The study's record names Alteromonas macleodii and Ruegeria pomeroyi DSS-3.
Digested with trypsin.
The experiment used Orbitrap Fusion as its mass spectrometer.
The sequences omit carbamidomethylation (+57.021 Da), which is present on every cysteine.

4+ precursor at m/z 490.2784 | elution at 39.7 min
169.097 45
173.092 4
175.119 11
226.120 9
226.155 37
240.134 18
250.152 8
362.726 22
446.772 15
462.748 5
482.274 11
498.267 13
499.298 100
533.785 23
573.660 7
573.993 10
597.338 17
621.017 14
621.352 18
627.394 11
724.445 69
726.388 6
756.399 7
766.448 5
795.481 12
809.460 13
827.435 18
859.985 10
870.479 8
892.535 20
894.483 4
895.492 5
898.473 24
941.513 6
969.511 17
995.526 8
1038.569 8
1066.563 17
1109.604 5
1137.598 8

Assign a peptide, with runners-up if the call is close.
* PAATSTARPAAAPAPKPQVR - 99%

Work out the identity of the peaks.
b2 169.097 | internal AT 173.092 | y1 175.119 | internal PQ 226.120 | internal PK 226.155 | b3 240.134 | y4++ 250.152 | y6++ 362.726 | y8++ 446.772 | b10++ 462.748 | y4-NH3 482.274 | b11++ 498.267 | y4 499.298 | b12++ 533.785 | y17+++ 573.660 | y17+++ 13C 573.993 | y18+++ 597.338 | y19+++ 621.017 | y19+++ 13C 621.352 | y5 627.394 | y6 724.445 | b8 756.399 | y7 795.481 | y16++ 809.460 | y17++ 859.985 | y8 892.535 | b11 995.526 | a12 1038.569 | b12 1066.563

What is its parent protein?
Sporulation related protein (SPO2925, Q5LPC3, Ruegeria pomeroyi), residues 112 to 131.